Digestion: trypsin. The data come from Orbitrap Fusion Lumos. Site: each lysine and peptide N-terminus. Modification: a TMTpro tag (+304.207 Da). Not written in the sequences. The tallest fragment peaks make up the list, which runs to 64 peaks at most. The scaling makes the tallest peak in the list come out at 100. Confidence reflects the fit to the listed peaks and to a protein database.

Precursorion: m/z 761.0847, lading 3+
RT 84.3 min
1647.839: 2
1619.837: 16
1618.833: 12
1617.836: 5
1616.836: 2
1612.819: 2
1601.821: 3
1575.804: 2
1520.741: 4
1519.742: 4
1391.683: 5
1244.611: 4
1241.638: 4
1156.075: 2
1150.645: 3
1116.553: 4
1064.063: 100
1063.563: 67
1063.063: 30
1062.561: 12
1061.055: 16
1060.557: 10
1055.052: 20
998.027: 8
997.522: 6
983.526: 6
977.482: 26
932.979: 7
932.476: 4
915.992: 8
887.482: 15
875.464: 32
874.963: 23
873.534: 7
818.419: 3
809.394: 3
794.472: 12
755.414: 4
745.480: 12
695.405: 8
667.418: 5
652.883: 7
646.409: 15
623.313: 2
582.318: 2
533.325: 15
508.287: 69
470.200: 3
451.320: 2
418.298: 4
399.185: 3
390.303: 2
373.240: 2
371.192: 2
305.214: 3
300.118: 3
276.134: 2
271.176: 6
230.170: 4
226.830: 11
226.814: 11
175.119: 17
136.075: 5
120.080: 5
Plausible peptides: {"LDLVQFQRPAWDGYLR": 0.99}
PTMs: only the fixed ones
Monoisotopic mass: 2280.2340 Da
Intensity explained: 48%
Bonds covered: 12 of 15
Labelled peaks: {"120.080": "imm(F)", "136.075": "imm(Y)", "175.119": "y1+", "271.176": "y2-NH3+", "276.134": "internal QF", "305.214": "cleaved tag", "390.303": "a1+", "418.298": "b1+", "470.200": "internal PAWD", "508.287": "y4+", "533.325": "b2+", "623.313": "y5+", "646.409": "b3+", "652.883": "b8++", "745.480": "b4+", "755.414": "precursor-NH3+++", "809.394": "y6+", "818.419": "y13++", "873.534": "b5+", "874.963": "y14++", "875.464": "y14++ iso1", "887.482": "b12++", "915.992": "b13++", "932.476": "y15++", "932.979": "y15++ iso1", "977.482": "y8+", "997.522": "b14++", "998.027": "b14++ iso1", "1116.553": "y9-NH3+", "1244.611": "y10-NH3+", "1391.683": "y11-NH3+", "1519.742": "y12-NH3+", "1520.741": "y12-NH3+ iso1", "1617.836": "y13-H2O+"}